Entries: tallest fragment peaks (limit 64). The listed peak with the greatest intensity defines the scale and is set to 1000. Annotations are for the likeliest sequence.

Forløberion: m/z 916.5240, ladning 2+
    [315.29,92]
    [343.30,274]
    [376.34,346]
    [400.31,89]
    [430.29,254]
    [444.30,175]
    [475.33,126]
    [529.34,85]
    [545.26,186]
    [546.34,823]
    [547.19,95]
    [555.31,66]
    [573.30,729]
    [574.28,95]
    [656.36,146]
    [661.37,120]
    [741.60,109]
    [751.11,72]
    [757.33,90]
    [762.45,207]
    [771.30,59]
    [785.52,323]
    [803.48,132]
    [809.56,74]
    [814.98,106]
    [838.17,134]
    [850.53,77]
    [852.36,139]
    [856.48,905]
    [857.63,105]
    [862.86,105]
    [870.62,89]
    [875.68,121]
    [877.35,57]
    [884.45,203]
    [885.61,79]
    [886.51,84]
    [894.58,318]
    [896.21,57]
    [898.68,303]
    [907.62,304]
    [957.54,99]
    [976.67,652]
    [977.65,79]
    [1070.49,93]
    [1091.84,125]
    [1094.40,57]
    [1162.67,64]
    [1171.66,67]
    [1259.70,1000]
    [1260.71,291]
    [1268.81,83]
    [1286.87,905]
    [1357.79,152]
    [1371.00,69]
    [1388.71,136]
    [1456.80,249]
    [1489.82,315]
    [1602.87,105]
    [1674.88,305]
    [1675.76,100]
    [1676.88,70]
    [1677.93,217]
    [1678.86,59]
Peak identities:
mz,ion
376.34,y_1
475.33,y_2
661.37,y_4
762.45,y_5
875.68,y_6
976.67,y_7
1162.67,y_9
1259.70,y_10
1388.71,y_11
1489.82,y_12
343.30,b_1
444.30,b_2
573.30,b_3
741.60,b_5
856.48,b_6
957.54,b_7
1070.49,b_8
1171.66,b_9
1286.87,b_10
1357.79,b_11
1456.80,b_12
529.34,y_3-NH3
555.31,b_3-H2O
315.29,a_1
545.26,a_3
546.34,y_3 or y_8(2+)
907.62,precursor-H2O(2+)
574.28,b_3+i
857.63,b_6+i
977.65,y_7+i
1260.71,y_10+i
Suggested sequence: [+229.1629]-LTEPADTITDAVK[+229.1629] [firm]
Elemental formula: C75[13C]8H140N16[15N]2O27; Matched intensity: 68%; Protein: Kallikrein-1 (KLK1, P06870); Location: 126-138; Observed mass: 1831.033 Da; Order not fixed by the main ion series: none

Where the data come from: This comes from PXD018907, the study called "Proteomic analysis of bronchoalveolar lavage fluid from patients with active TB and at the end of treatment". Organism: Homo sapiens. Conditions of this sample: material: bronchoalveolar lavage fluid supernatant; mixed groups: active TB pretreatment and end of treatment in one TMT set; extract: albumin and IgG depleted, C18 StageTip fractionated peptides; fraction: fraction 3. Peptides were generated by digestion with trypsin. Which instrument and fragmentation? Orbitrap Fusion Lumos and CID. Fragments were measured at unit resolution, so match them within 0.5 m/z.